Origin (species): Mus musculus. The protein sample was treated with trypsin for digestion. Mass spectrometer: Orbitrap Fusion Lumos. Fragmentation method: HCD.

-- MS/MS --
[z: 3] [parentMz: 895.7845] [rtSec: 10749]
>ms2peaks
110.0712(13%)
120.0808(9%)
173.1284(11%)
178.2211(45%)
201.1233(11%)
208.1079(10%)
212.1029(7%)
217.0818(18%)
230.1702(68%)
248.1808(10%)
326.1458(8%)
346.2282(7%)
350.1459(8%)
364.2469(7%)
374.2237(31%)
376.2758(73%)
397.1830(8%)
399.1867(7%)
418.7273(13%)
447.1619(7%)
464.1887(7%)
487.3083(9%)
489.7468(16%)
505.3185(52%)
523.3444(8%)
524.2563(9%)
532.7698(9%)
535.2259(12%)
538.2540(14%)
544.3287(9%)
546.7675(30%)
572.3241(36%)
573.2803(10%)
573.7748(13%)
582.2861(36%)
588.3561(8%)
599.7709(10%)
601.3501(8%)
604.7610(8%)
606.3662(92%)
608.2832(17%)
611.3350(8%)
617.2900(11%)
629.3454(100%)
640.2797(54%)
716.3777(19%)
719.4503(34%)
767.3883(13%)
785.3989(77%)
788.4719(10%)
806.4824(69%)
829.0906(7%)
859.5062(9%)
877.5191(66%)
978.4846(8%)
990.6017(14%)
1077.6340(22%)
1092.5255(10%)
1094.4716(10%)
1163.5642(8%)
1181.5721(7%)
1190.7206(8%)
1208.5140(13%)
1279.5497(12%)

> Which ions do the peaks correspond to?
ion	m/z
b5+	629.3454
y3+	606.3662
b7-H3PO4+	785.3989
y1+	376.2758
y5+	806.4824
intact tag	230.1702
y6+	877.5191
y2+	505.3185
b4+	572.3241
y4+	719.4503
b2+	374.2237
y8+	1077.6340
b6+	716.3777
int. SE	217.0818
y7+	990.6017
b10+	1208.5140
b11+	1279.5497
int. LS-CO	173.1284
int. LS	201.1233
y5-H2O+	788.4719
b9+	1094.4716
y6-H2O+	859.5062
a4+	544.3287
y2-H2O+	487.3083
y9+	1190.7206
int. PNN	326.1458
y3-H2O+	588.3561
b5-H2O+	611.3350
int. PNNA	397.1830
a5+	601.3501
int. PN	212.1029
a2+	346.2282
b11-H3PO4+	1181.5721

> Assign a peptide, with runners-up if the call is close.
(tmt)-GSPTGSS(ph)PNNASELSLASLTEK(tmt) [secure]

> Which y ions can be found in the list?
y1, y2, y3, y4, y5, y6, y7, y8 and y9.